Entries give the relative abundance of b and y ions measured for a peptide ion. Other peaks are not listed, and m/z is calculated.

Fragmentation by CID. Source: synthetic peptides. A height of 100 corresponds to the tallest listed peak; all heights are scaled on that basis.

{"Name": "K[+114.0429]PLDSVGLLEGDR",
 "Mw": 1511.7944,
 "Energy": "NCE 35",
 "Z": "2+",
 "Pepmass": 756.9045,
 "peaks": [[290.1459,2,"y(2)"],[340.1979,38,"b(2)"],[347.1674,36,"y(3)"],[380.2034,2,"y(7)++"],[406.2191,1,"b(7)++"],[429.7376,3,"y(8)++"],[453.2820,52,"b(3)"],[462.7611,1,"b(8)++"],[473.2536,2,"y(9)++"],[476.2100,29,"y(4)"],[519.3031,6,"b(9)++"],[530.7671,9,"y(10)++"],[568.3090,60,"b(4)"],[587.3091,2,"y(11)++"],[589.2940,53,"y(5)"],[612.3351,2,"b(11)++"],[635.8355,16,"y(12)++"],[655.3409,21,"b(5)"],[669.8486,5,"b(12)++"],[702.3781,21,"y(6)"],[759.3995,6,"y(7)"],[811.4308,9,"b(7)"],[858.4680,35,"y(8)"],[924.5149,27,"b(8)"],[945.5000,100,"y(9)"],[1037.5990,22,"b(9)"],[1060.5270,91,"y(10)"],[1166.6416,25,"b(10)"],[1173.6110,87,"y(11)"],[1223.6631,1,"b(11)"],[1270.6637,65,"y(12)"],[1338.6899,21,"b(12)"]]}

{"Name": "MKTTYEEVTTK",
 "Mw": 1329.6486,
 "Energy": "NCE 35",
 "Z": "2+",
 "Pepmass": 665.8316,
 "peaks": [[248.1605,2,"y(2)"],[260.1427,22,"b(2)"],[349.2082,5,"y(3)"],[361.1904,7,"b(3)"],[448.2766,7,"y(4)"],[462.2381,3,"b(4)"],[577.3192,7,"y(5)"],[600.3113,16,"y(10)++"],[625.3014,7,"b(5)"],[706.3618,14,"y(6)"],[754.3440,3,"b(6)"],[869.4251,18,"y(7)"],[883.3866,4,"b(7)"],[970.4728,34,"y(8)"],[982.4550,5,"b(8)"],[1071.5204,100,"y(9)"],[1083.5027,3,"b(9)"],[1184.5504,3,"b(10)"],[1199.6154,3,"y(10)"]]}

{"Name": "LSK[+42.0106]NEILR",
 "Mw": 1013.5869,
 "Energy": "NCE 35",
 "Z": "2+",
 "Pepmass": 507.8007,
 "peaks": [[175.1190,22,"y(1)"],[201.1234,12,"b(2)"],[243.1396,2,"b(4)++"],[288.2030,36,"y(2)"],[364.2029,1,"b(6)++"],[371.2289,11,"b(3)"],[401.2871,29,"y(3)"],[407.7427,100,"y(6)++"],[420.7449,2,"b(7)++"],[451.2587,88,"y(7)++"],[485.2718,17,"b(4)"],[530.3297,25,"y(4)"],[614.3144,14,"b(5)"],[644.3726,84,"y(5)"],[727.3985,11,"b(6)"],[814.4781,55,"y(6)"],[840.4825,11,"b(7)"],[901.5101,25,"y(7)"]]}

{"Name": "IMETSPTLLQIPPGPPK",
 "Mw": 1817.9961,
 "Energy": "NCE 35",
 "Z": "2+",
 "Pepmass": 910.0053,
 "peaks": [[244.1656,8,"y(2)"],[341.2183,8,"y(3)"],[374.1744,34,"b(3)"],[398.2398,16,"y(4)"],[475.2221,16,"b(4)"],[495.2926,100,"y(5)"],[562.2542,14,"b(5)"],[580.8555,2,"y(11)++"],[592.3453,100,"y(6)"],[629.3819,5,"y(12)++"],[659.3069,10,"b(6)"],[672.8979,3,"y(13)++"],[705.4294,18,"y(7)"],[760.3546,7,"b(7)"],[787.9431,3,"y(15)++"],[833.4880,13,"y(8)"],[873.4387,11,"b(8)"],[946.5720,18,"y(9)"],[986.5227,13,"b(9)"],[1059.6561,5,"y(10)"],[1114.5813,11,"b(10)"],[1160.7037,2,"y(11)"],[1227.6653,59,"b(11)"],[1257.7566,57,"y(12)"],[1324.7181,5,"b(12)"],[1344.7886,10,"y(13)"],[1445.8362,3,"y(14)"],[1478.7924,3,"b(14)"],[1574.8788,2,"y(15)"],[1575.8451,1,"b(15)"]]}

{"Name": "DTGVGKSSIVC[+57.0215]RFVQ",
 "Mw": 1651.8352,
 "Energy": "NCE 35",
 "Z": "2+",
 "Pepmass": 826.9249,
 "peaks": [[246.1448,2,"y(2)"],[274.1034,5,"b(3)"],[366.6798,1,"b(8)++"],[373.1718,8,"b(4)"],[393.2133,3,"y(3)"],[430.1932,17,"b(5)"],[472.7560,1,"b(10)++"],[504.7684,1,"y(8)++"],[548.2844,2,"y(9)++"],[549.3143,9,"y(4)"],[552.7713,20,"b(11)++"],[558.2882,15,"b(6)"],[612.3319,3,"y(10)++"],[630.8219,12,"b(12)++"],[640.8427,13,"y(11)++"],[645.3203,12,"b(7)"],[690.3768,6,"y(12)++"],[704.3561,73,"b(13)++"],[709.3450,21,"y(5)"],[718.8876,100,"y(13)++"],[732.3522,5,"b(8)"],[808.4134,53,"y(6)"],[845.4363,8,"b(9)"],[921.4975,9,"y(7)"],[944.5048,24,"b(10)"],[1008.5295,20,"y(8)"],[1095.5615,64,"y(9)"],[1104.5354,10,"b(11)"],[1223.6565,19,"y(10)"],[1260.6365,6,"b(12)"],[1280.6780,22,"y(11)"],[1379.7463,2,"y(12)"],[1407.7050,2,"b(13)"],[1506.7733,3,"b(14)"]]}

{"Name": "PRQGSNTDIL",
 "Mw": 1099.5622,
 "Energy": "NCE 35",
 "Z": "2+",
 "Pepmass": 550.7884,
 "peaks": [[245.1860,6,"y(2)"],[254.1611,4,"b(2)"],[382.2197,1,"b(3)"],[428.6990,100,"b(8)++"],[439.2412,1,"b(4)"],[485.2411,64,"b(9)++"],[526.2732,2,"b(5)"],[640.3162,4,"b(6)"],[741.3638,4,"b(7)"],[847.4156,2,"y(8)"],[856.3907,27,"b(8)"],[969.4749,4,"b(9)"]]}

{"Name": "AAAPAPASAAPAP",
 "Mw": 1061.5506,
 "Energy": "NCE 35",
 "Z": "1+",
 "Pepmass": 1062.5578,
 "peaks": [[355.1976,3,"y(4)"],[382.2085,1,"b(5)"],[426.2347,2,"y(5)"],[479.2613,3,"b(6)"],[513.2667,2,"y(6)"],[550.2984,7,"b(7)"],[637.3304,23,"b(8)"],[681.3566,44,"y(8)"],[708.3675,100,"b(9)"],[752.3937,2,"y(9)"],[849.4465,62,"y(10)"],[876.4574,63,"b(11)"],[920.4836,27,"y(11)"],[991.5208,1,"y(12)"]]}

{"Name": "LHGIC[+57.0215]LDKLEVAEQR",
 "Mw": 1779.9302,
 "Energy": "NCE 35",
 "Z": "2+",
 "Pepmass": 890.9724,
 "peaks": [[303.1775,22,"y(2)"],[308.1717,26,"b(3)"],[421.2558,9,"b(4)"],[432.2201,13,"y(3)"],[469.2498,4,"b(8)++"],[486.7773,9,"y(8)++"],[503.2572,26,"y(4)"],[525.7919,9,"b(9)++"],[544.2908,9,"y(9)++"],[581.2864,13,"b(5)"],[590.3132,4,"b(10)++"],[602.3256,43,"y(5)"],[639.8474,13,"b(11)++"],[675.3659,9,"b(12)++"],[680.8481,22,"y(11)++"],[694.3705,26,"b(6)"],[731.3682,39,"y(6)"],[737.3901,17,"y(12)++"],[765.9009,100,"y(13)++"],[803.9165,22,"b(14)++"],[809.3975,57,"b(7)"],[834.4303,91,"y(14)++"],[844.4523,61,"y(7)"],[937.4924,17,"b(8)"],[972.5472,96,"y(8)"],[1050.5764,13,"b(9)"],[1087.5742,43,"y(9)"],[1179.6190,22,"b(10)"],[1200.6583,22,"y(10)"],[1278.6875,26,"b(11)"],[1349.7246,17,"b(12)"],[1360.6890,65,"y(11)"],[1473.7729,17,"y(12)"],[1478.7672,17,"b(13)"],[1530.7944,48,"y(13)"],[1606.8258,17,"b(14)"]]}

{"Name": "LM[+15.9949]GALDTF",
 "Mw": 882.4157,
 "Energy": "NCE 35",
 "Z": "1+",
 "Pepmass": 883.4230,
 "peaks": [[261.1267,4,"b(2)"],[267.1339,2,"y(2)"],[318.1482,9,"b(3)"],[382.1609,2,"y(3)"],[389.1853,40,"b(4)"],[495.2449,6,"y(4)"],[502.2694,52,"b(5)"],[566.2820,4,"y(5)"],[617.2963,100,"b(6)"],[623.3035,41,"y(6)"],[718.3440,94,"b(7)"],[770.3389,13,"y(7)"]]}

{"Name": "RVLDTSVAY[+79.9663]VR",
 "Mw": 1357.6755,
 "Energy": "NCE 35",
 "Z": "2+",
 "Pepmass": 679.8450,
 "peaks": [[256.1768,3,"b(2)"],[274.1874,3,"y(2)"],[369.2609,5,"b(3)"],[386.2216,2,"b(7)++"],[387.6809,1,"y(6)++"],[484.2878,94,"b(4)"],[517.2170,7,"y(3)"],[585.3355,5,"b(5)"],[588.2542,14,"y(4)"],[672.3675,12,"b(6)"],[687.3226,4,"y(5)"],[771.4359,12,"b(7)"],[774.3546,10,"y(6)"],[842.4730,13,"b(8)"],[875.4023,100,"y(7)"],[990.4292,11,"y(8)"],[1085.5027,10,"b(9)"],[1103.5133,11,"y(9)"],[1184.5712,14,"b(10)"],[1202.5817,6,"y(10)"]]}